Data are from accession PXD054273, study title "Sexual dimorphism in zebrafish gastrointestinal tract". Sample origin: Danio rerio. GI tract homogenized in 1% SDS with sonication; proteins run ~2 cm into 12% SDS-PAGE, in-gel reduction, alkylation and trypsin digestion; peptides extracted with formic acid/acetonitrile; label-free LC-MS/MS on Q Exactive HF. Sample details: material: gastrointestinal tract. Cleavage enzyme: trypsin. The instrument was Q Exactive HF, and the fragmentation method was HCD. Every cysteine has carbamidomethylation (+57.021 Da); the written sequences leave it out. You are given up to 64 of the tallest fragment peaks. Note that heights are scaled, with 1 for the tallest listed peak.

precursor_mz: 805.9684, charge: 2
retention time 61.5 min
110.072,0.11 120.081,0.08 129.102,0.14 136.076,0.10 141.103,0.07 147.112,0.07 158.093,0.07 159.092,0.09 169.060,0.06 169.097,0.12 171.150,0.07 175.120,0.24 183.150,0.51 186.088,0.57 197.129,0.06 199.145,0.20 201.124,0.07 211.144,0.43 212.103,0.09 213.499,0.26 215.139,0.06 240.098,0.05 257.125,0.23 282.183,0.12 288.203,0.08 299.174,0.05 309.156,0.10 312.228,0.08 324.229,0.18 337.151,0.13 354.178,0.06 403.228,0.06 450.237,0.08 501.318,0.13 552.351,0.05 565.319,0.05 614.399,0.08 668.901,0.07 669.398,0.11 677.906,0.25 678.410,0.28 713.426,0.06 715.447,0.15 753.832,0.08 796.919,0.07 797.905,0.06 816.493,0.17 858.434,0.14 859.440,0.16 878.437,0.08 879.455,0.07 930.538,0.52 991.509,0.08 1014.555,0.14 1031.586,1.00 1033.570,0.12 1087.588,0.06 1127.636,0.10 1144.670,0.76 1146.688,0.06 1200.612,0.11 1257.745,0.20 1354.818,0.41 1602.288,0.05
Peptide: ANAPILTNTTLNVIR (very strong, 99%)
Molecular formula: C70H123N21O22
Precursor error: +4.4 ppm
Bond coverage: 12 of 14
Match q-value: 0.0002
From protein: Syndetin isoform X1 (vps50, A0A8M6Z2H2)
Residues: 603-617
Observed mass: 1609.922 Da
Stretches of unproven order: A1-N2, N12-V13
Fragment matches: 141.10 is internal AP-CO | 158.09 is a2 | 169.06 is b2-NH3 | 169.10 is internal AP | 175.12 is y1 | 183.15 is internal PI-CO | 186.09 is b2 | 197.13 is internal LT-H2O | 211.14 is internal PI | 215.14 is internal LT | 240.10 is b3-NH3 | 257.13 is b3 | 282.18 is internal API | 288.20 is y2 | 324.23 is internal PIL | 337.15 is b4-NH3 | 354.18 is b4 | 450.24 is b5-NH3 | 501.32 is y4 | 614.40 is y5 | 668.90 is y12-H2O²⁺ | 669.40 is y12-NH3²⁺ | 677.91 is y12²⁺ | 678.41 is y12²⁺ isotope | 713.43 is y13²⁺ | 715.45 is y6 | 816.49 is y7 | 879.46 is b9-NH3 | 930.54 is y8 | 1014.56 is y9-NH3 | 1031.59 is y9 | 1127.64 is y10-NH3 | 1144.67 is y10 | 1257.75 is y11 | 1354.82 is y12